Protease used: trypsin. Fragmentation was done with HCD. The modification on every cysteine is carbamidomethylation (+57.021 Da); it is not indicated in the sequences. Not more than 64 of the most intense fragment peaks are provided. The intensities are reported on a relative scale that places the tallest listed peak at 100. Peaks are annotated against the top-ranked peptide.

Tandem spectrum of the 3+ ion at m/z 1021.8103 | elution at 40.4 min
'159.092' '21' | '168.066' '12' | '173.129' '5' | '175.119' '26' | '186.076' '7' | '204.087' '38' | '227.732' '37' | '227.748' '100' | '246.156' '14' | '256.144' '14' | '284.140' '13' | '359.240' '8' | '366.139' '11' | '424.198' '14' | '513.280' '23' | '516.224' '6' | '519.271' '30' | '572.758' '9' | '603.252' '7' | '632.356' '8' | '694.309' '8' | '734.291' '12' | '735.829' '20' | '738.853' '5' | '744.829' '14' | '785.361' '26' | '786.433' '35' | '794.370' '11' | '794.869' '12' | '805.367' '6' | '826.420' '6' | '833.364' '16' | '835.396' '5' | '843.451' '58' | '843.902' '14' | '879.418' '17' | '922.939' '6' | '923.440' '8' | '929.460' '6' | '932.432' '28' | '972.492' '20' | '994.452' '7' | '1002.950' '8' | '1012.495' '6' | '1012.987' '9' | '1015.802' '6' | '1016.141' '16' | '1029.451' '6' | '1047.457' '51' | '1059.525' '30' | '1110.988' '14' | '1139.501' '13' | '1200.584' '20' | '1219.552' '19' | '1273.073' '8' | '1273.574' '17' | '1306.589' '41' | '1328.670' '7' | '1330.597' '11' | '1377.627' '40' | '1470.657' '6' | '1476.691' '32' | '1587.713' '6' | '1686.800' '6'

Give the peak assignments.
175.119 y1+ +R
246.156 y2+ +A
359.240 y3+ +L
519.271 y4+ +C
632.356 y5+ +L
786.433 y7+ +PG
843.451 y8+ +G
972.492 y9+ +E
1059.525 y10+ +S
1219.552 y11+ +C
1306.589 y12+ +S
1377.627 y13+ +A
1476.691 y14+ +V
738.853 y14++
516.224 b5+
603.252 b6+ +S
734.291 b7+ +M
833.364 b8+ +V
932.432 b9+ +V
1047.457 b10+ +D
572.758 b11++ +P
1330.597 b12+ +W
694.309 b13++ +G
744.829 b14++ +T
1587.713 b15+ +V
794.370 b15++
1686.800 b16+ +V
843.902 b16++
879.418 b17++ +A
922.939 b18++ +S
1002.950 b19++ +C
1110.988 b21++ +SE
1139.501 b22++ +G
1273.073 b25++ +PGL
826.420 y8-NH3+
1029.451 b10-H2O+
1470.657 b14-H2O+
735.829 b14-H2O++
785.361 b15-H2O++
805.367 a8+
1015.802 parent-H2O+++
1016.141 parent-NH3+++
256.144 internal-PW-CO
284.140 internal-PW
159.092 imm(W)
794.869 b15++ isotope
923.440 b18++ isotope
1273.574 b25++ isotope

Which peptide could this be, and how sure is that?
ASYGHSMVVDPWGTVVASCSEGPGLCLAR (confidence 99%)